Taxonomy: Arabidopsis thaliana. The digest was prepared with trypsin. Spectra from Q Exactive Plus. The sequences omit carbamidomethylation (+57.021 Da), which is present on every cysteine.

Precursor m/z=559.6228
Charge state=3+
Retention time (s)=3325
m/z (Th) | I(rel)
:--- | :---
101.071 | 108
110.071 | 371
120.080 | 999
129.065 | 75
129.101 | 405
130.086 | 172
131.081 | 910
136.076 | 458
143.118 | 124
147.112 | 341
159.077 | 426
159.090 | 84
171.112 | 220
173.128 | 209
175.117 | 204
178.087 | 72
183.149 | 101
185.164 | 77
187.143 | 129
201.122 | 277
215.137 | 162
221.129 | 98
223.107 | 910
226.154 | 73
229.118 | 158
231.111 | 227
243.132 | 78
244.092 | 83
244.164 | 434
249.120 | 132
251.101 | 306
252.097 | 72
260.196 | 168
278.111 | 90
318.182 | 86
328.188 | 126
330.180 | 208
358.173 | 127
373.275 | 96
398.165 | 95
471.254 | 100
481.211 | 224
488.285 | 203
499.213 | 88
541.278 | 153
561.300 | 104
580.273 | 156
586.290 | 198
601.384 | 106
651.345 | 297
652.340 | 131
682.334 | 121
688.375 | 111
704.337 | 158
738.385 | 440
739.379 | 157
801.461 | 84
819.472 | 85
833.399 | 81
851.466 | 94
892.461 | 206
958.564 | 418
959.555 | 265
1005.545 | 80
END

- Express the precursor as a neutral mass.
  Multiplying (m/z − 1.00728) by 3 gives a neutral mass of 1675.847 Da.

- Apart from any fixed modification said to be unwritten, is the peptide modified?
  No, nothing to report.

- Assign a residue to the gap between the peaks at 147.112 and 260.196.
  The residue mass of leucine or isoleucine (L/I) is 113.084, which matches the gap of 113.084.

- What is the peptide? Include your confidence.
  SYFTVLDLSYNNLK - near certain, 99%

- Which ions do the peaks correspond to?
  - y1+, 147.11
- y2+, 260.20
- y4+, 488.29
- y5+, 651.35
- y6+, 738.39
- y7+, 851.47
- b2+, 251.10
- b3+, 398.17
- b4+, 499.21
- y1-H2O+, 129.10
- y1-NH3+, 130.09
- y4-NH3+, 471.25
- b4-H2O+, 481.21
- b5-H2O+, 580.27
- a2+, 223.11
- immonium F, 120.08
- immonium Y, 136.08